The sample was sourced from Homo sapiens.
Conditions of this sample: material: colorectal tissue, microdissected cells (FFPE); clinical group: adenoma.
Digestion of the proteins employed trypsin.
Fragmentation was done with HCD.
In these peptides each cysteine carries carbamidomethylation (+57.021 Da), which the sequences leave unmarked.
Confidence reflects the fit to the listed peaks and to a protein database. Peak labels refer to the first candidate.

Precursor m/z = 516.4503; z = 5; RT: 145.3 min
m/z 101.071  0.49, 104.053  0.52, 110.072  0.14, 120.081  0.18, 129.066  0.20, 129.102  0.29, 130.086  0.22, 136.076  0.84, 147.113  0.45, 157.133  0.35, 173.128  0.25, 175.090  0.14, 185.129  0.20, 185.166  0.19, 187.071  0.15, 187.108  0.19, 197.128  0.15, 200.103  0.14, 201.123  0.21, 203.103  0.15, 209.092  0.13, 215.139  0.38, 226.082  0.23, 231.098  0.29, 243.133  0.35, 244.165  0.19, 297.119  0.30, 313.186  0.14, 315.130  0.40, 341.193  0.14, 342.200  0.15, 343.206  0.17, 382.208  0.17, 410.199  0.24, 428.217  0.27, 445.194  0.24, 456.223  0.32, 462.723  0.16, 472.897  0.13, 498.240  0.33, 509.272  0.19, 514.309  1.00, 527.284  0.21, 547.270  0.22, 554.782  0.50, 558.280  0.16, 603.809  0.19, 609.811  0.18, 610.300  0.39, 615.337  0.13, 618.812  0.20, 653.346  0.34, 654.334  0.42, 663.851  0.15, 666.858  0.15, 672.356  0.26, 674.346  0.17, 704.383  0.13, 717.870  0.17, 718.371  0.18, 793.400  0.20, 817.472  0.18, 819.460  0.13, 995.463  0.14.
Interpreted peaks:
104.053: imm M
554.782: y10²⁺
101.071: imm Q
147.113: y1
654.334: y12²⁺
315.130: b3
610.300: y11-NH3²⁺
498.240: y9²⁺
456.223: y4
297.119: b3-H2O
129.102: y1-H2O
428.217: b4
410.199: b4-H2O
226.082: b2-H2O
130.086: y1-NH3
527.284: b5
618.812: y11²⁺
793.400: y7
509.272: b5-H2O
609.811: y11-H2O²⁺
718.371: y13²⁺
462.723: y8²⁺
110.072: imm H
313.186: internal AQL
341.193: y3
995.463: y9
Call: ENALVQMADGNQAQLAMSHLN(deam)GHK
P(correct): 99%
Theoretical neutral mass: 2577.2064 Da; Bond coverage: 13 of 23; Protein: Polypyrimidine tract-binding protein 1 (PTBP1, P26599); Residues: 401-424; Protein's organism: Homo sapiens